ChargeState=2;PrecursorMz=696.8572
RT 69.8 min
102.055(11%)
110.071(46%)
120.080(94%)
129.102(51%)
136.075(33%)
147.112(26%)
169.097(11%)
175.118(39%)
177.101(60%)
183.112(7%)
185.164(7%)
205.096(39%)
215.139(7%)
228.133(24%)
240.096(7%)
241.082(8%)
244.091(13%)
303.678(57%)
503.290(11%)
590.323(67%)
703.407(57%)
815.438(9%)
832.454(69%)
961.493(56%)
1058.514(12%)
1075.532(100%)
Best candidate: GFLNEELSQTVR
Estimated confidence: high
Modified residues: none; Formula: C60H97N17O21; Calculated monoisotopic mass: 1391.7045 Da; Intensity explained: 71%; From protein: Glutathione biosynthesis bifunctional protein GshAB (gshAB, Q8DW15); Position in protein: 201-212; Taxon: Streptococcus mutans; Residues the ladder does not order: G1-F2, Q9-V11
Annotated peaks: [(175.118, "y1"), (503.290, "y4"), (590.323, "y5"), (703.407, "y6"), (832.454, "y7"), (961.493, "y8"), (1075.532, "y9"), (205.096, "b2"), (1058.514, "y9-NH3"), (177.101, "a2"), (228.133, "int(LN)"), (244.091, "int(NE)"), (102.055, "immonium E"), (120.080, "immonium F")]

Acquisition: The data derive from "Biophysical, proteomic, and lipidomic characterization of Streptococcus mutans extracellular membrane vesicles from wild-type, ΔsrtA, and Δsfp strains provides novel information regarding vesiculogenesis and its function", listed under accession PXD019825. The origin of the sample is Streptococcus mutans serotype C. Streptococcus mutans wild type and deletion mutants of sortase A and the 4'-phosphopantetheinyl transferase Sfp were compared. These runs are the proteomes of cytoplasmic membrane preparations from each strain. The design tests how the gene deletions change the membrane proteome. Conditions of this sample: material: cytoplasmic membrane; medium: Terleckyj defined medium; genotype: wild type. Digestion enzyme: trypsin. These spectra were measured on Q Exactive HF.